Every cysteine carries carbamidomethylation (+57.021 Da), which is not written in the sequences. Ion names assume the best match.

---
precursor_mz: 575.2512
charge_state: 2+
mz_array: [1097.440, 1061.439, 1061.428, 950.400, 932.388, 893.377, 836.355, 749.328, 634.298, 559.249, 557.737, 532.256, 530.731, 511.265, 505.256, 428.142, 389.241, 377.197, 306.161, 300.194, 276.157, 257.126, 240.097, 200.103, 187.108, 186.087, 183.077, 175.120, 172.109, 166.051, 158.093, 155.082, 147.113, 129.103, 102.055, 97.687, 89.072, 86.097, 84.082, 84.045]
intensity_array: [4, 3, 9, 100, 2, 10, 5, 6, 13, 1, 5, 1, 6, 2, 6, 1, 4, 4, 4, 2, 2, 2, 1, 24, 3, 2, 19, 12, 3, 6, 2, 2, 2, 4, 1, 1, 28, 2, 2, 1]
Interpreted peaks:
y1 +R: 175.120
y2 +M: 306.161
y3 +A: 377.197
y4 +Q: 505.256
y5 +E: 634.298
y6 +D: 749.328
y7 +S: 836.355
y8 +G: 893.377
y9 +G: 950.400
b2 +AQ: 200.103
b3 +G: 257.126
y1-NH3: 158.093
y9-H2O: 932.388
y10-NH3: 1061.428
y10-H2O++: 530.731
b2-NH3: 183.077
b3-NH3: 240.097
a2: 172.109
internal-QG: 186.087
Imm-E-H2O: 84.045
Imm-E: 102.055
Interpretation: AQGGSDEQAMR, probability 0.99
Mods: none | Theoretical neutral mass: 1148.4880 Da | Error: -0.2 ppm | Backbone bonds with an ion: 9 of 10 | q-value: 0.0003 | Neutral mass: 1148.488 Da | Order not shown by the fragments: A1-Q2

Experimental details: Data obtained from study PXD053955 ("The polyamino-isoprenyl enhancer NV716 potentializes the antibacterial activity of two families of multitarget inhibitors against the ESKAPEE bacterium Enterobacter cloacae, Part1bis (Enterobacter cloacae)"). The sample originates from Enterobacter cloacae. Protease: trypsin. Tandem mass spectra were obtained on Q Exactive Plus. The peak lists were processed by MaxQuant, which moves fragments of known charge to their 1+ m/z.